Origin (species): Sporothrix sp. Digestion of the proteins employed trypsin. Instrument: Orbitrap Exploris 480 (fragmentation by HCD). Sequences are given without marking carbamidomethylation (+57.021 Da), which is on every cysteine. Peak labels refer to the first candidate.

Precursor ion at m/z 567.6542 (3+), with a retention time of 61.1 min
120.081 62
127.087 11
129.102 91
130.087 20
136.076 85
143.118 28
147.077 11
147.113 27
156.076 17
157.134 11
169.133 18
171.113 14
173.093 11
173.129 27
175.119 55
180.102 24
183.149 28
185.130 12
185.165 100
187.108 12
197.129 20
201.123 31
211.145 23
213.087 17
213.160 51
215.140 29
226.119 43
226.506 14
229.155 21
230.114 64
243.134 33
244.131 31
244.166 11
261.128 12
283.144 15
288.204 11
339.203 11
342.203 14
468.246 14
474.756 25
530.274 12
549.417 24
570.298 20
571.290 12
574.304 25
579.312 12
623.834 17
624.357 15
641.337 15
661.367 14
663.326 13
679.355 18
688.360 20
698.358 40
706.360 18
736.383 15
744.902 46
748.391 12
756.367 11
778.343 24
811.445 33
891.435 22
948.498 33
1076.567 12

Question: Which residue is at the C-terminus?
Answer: Arginine, written R.

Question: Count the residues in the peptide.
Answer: Number of residues: 15.

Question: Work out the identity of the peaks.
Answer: y1+ +R = 175.119, y5+ = 641.337, y6+ +G = 698.358, y7+ +L = 811.445, y8+ +H = 948.498, y8++ = 474.756, y9+ +Q = 1076.567, y10++ +A = 574.304, y11++ +V = 623.834, y12++ +E = 688.360, y13++ +L = 744.902, b2+ +LV = 213.160, y9-NH3++ = 530.274, y12-H2O++ = 679.355, y13-NH3++ = 736.383, a2+ = 185.165, internal-VLE = 342.203

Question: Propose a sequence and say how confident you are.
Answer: LVLEVAQHLGEHTVR
Chance of being right: 99%

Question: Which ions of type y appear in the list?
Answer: y1, y5, y6, y7, y8, y9, y10, y11, y12 and y13.

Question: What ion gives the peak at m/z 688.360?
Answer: You are looking at y12++ at m/z 688.360, which corresponds to the last 12 residues (EVAQHLGEHTVR), charge 2+.